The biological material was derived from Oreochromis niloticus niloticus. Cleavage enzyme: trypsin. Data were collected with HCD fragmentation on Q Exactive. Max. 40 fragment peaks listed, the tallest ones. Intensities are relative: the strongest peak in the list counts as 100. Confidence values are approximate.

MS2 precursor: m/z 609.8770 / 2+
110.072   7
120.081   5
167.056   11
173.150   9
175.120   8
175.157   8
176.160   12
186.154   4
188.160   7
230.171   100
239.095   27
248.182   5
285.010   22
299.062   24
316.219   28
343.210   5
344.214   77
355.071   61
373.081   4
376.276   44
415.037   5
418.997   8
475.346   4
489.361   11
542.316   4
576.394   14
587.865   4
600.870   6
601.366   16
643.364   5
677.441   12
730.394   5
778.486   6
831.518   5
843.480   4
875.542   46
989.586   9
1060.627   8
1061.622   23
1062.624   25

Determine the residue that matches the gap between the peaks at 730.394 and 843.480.
A difference of 113.086 is observed; it matches leucine or isoleucine (L/I), residue mass 113.084.

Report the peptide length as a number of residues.
Its length is 7 residues.

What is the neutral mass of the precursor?
Evaluating 2 × (m/z − 1.00728) gives 1217.739 Da.

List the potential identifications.
[TMT6plex]-NPTTSIK[TMT6plex] (0.99)

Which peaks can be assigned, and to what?
230.171,cleaved tag
316.219,a1
344.214,b1
376.276,y1
489.361,y2
542.316,b3
576.394,y3
600.870,prec-H2O^2
601.366,prec-NH3^2
643.364,b4
677.441,y4
730.394,b5
778.486,y5
843.480,b6
875.542,y6